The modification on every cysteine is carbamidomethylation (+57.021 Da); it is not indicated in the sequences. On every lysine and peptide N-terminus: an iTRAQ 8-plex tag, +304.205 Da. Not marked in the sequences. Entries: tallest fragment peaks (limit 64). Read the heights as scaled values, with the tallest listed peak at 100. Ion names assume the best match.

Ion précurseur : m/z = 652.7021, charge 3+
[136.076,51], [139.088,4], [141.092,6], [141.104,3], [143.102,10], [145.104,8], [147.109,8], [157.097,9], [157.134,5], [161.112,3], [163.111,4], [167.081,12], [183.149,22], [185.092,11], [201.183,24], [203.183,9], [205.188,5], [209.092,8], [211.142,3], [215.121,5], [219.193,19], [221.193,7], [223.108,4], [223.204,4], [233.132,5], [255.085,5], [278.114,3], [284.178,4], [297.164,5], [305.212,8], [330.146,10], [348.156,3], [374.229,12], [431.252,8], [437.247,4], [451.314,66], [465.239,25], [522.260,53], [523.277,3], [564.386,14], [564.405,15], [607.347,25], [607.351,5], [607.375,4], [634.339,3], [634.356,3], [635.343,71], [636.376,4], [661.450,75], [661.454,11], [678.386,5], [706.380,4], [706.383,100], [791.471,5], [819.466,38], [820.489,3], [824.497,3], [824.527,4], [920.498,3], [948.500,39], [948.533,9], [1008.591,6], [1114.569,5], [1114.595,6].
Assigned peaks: y1 at 451.314 | y2 at 564.405 | y3 at 661.454 | y4 at 824.527 | y6 at 1008.591 | b1 at 465.239 | b2 at 522.260 | b3 at 635.343 | b4 at 706.383 | b5 at 819.466 | b6 at 948.500 | b8-H2O at 1114.595 | a1 at 437.247 | a3 at 607.351 | a4 at 678.386 | a5 at 791.471 | PS-CO internal at 157.097 | PS-H2O internal at 167.081 | PI-CO internal at 183.149 | PS internal at 185.092 | PI internal at 211.142 | imm Y at 136.076 | whole tag at 305.212
Peptide candidates:
#1 CGIAIEPSYPIK - 0.99
Modified residues: only the fixed ones | Explained intensity: 62% | Bonds covered: 10 of 11 | Precursor neutral mass: 1955.084 Da | Order not fixed by the main ion series: P7-S8

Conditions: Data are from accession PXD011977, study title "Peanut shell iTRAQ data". The sample was sourced from Arachis hypogaea. The sample: run type: fraction series; material: shell; extract: high-pH reversed-phase peptide fraction; itraq channels: mixed treatment conditions. Cleaved with trypsin. Instrument = TripleTOF 5600.